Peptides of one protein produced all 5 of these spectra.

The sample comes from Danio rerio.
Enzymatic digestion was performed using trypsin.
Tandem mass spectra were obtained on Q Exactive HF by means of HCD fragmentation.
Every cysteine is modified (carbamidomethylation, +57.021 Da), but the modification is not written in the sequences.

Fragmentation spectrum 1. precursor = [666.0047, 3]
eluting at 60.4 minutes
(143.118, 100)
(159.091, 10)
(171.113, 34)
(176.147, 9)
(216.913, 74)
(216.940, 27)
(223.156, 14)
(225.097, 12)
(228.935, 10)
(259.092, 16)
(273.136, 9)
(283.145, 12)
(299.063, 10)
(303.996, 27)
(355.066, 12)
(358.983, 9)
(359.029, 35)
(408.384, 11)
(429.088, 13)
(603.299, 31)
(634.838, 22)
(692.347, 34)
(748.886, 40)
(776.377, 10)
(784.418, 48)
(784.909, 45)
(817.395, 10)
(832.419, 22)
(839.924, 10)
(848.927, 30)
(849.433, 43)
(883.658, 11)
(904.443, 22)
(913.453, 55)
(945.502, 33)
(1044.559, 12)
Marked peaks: 832.42 y7, 945.50 y8, 1044.56 y9, 634.84 y11++, 692.35 y12++, 748.89 y13++, 784.42 y14++, 848.93 y15++, 913.45 y16++, 171.11 b2, 839.92 y15-H2O++, 904.44 y16-H2O++, 143.12 a2, 225.10 internal SH, 259.09 internal EE, 849.43 y15++ iso1
Suggested sequence: GIEEAIDSHVIAEEEARK
Estimated probability: 0.99

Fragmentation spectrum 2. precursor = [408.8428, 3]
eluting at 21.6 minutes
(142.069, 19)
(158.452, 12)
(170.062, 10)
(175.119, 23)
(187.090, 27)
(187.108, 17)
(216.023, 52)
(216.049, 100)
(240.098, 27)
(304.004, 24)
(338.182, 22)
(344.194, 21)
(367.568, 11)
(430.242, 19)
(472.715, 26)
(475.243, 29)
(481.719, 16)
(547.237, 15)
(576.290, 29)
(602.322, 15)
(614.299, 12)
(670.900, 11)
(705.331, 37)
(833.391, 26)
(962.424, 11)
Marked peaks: 175.12 y1, 338.18 y2, 475.24 y3, 576.29 y4, 705.33 y5, 833.39 y6, 962.42 y7, 481.72 y7++, 547.24 y8++, 472.72 y7-H2O++
Suggested sequence: MMEQETHYR
Estimated probability: 0.99

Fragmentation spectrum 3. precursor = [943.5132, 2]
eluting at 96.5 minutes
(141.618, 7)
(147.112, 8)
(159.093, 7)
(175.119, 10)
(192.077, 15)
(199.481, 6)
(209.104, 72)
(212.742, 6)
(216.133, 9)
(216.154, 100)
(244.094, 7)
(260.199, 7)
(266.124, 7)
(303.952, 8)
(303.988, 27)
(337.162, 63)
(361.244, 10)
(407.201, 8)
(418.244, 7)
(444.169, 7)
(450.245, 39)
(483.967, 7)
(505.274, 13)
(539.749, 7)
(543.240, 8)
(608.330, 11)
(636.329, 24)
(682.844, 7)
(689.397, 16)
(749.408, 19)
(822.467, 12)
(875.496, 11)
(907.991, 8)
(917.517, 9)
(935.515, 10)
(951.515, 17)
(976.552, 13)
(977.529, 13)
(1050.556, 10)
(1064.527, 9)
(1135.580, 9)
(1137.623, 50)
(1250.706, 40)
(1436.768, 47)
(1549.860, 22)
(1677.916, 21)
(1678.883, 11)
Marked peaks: 147.11 y1, 260.20 y2, 361.24 y3, 822.47 y7, 951.52 y8, 1137.62 y10, 1250.71 y11, 1436.77 y12, 1549.86 y13, 1677.92 y14, 907.99 y15++, 209.10 b2, 337.16 b3, 450.25 b4, 636.33 b5, 749.41 b6, 935.52 b8, 1135.58 b10, 608.33 a5, 266.12 internal HQ, 159.09 immonium W
Suggested sequence: AHQLWLSVEALNYTLK
Estimated probability: 0.99

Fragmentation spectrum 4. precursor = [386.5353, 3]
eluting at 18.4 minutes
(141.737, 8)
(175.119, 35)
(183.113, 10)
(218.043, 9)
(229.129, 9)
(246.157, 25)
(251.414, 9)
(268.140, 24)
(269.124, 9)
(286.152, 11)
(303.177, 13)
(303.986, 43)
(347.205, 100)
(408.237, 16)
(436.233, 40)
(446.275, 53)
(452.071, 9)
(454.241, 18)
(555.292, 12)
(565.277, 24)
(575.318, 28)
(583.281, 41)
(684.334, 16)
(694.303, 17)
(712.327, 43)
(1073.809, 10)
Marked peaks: 175.12 y1, 246.16 y2, 347.21 y3, 446.28 y4, 575.32 y5, 286.15 b2, 454.24 b4, 583.28 b5, 712.33 b6, 229.13 y2-NH3, 268.14 b2-H2O, 269.12 b2-NH3, 436.23 b4-H2O, 565.28 b5-H2O, 555.29 a5, 684.33 a6
Suggested sequence: ERPAEEVTAR
Estimated probability: 0.99

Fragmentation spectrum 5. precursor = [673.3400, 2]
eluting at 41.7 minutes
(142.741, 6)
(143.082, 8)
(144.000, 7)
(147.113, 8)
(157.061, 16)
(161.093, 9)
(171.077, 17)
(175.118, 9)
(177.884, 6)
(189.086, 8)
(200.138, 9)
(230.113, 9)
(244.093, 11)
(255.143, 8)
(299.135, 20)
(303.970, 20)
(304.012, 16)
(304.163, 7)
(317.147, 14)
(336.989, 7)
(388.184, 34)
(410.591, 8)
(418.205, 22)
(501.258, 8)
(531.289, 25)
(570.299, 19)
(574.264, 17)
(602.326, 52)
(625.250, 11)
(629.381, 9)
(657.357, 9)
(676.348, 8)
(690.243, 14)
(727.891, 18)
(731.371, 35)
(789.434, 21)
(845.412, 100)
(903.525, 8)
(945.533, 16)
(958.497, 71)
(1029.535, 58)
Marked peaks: 175.12 y1, 304.16 y2, 418.21 y3, 531.29 y4, 602.33 y5, 731.37 y6, 845.41 y7, 958.50 y8, 1029.54 y9, 189.09 b2, 317.15 b3, 388.18 b4, 570.30 y10-H2O++, 171.08 b2-H2O, 299.14 b3-H2O, 161.09 a2, 230.11 internal TQ, 244.09 internal NE
Suggested sequence: STQALNEALNER
Estimated probability: 0.99

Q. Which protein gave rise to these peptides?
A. MICOS complex subunit MIC60 (immt, Q6PFS4).

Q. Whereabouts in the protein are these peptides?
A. ERPAEEVTAR (205-214), STQALNEALNER (279-290), MMEQETHYR (518-526), GIEEAIDSHVIAEEEARK (549-566), AHQLWLSVEALNYTLK (567-582).

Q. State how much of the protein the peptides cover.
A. 65 of 757 residues (9%).